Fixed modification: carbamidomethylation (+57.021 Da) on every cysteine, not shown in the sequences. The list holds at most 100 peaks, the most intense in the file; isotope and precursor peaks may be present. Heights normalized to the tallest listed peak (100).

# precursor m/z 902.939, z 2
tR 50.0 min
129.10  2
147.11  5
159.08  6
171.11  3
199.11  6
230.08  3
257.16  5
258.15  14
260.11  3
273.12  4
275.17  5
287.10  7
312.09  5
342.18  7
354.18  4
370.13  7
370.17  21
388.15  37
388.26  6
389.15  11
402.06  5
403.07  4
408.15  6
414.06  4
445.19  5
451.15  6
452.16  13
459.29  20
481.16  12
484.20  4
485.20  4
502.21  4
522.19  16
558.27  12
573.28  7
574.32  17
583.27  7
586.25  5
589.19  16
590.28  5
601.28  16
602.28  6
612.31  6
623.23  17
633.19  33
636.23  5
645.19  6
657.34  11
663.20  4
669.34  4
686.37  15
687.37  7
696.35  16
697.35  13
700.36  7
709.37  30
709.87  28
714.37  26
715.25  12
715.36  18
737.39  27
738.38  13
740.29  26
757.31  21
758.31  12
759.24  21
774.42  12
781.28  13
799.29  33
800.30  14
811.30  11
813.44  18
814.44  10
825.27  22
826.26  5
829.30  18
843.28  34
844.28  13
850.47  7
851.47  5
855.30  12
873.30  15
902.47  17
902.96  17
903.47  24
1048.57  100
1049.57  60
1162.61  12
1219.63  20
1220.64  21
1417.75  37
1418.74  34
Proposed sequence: TGGGDPTGNPTLYDAIQK
Reliability: 99%
Competing matches: none
Modifications: none; Elemental formula: C77H121N21O29; Monoisotopic mass: 1803.8639 Da; Matched intensity: 48%; Bonds covered: 13 of 17; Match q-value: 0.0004; Precursor neutral mass: 1803.863 Da
Annotated peaks:
147.11,y1
275.17,y2
388.26,y3
459.29,y4
574.32,y5
737.39,y6
850.47,y7
1048.57,y9
1162.61,y10
1219.63,y11
1417.75,y13
709.37,y13++
159.08,b2
273.12,b4
388.15,b5
586.25,b7
757.31,b9
129.10,y1-H2O
257.16,y2-H2O
258.15,y2-NH3
700.36,y13-H2O++
370.13,b5-H2O
740.29,b9-NH3
171.11,int(PT-CO)
199.11,int(PT)
230.08,int(GGD)
287.10,int(GGGD)
370.17,int(PTGN)
590.28,int(PTLYD)
389.15,b5 13C
709.87,y13++ 13C
758.31,b9 13C
851.47,y7 13C
1049.57,y9 13C
1220.64,y11 13C
1418.74,y13 13C

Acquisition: The protease here was trypsin. Spectra were acquired by HCD fragmentation; the instrument was Q Exactive.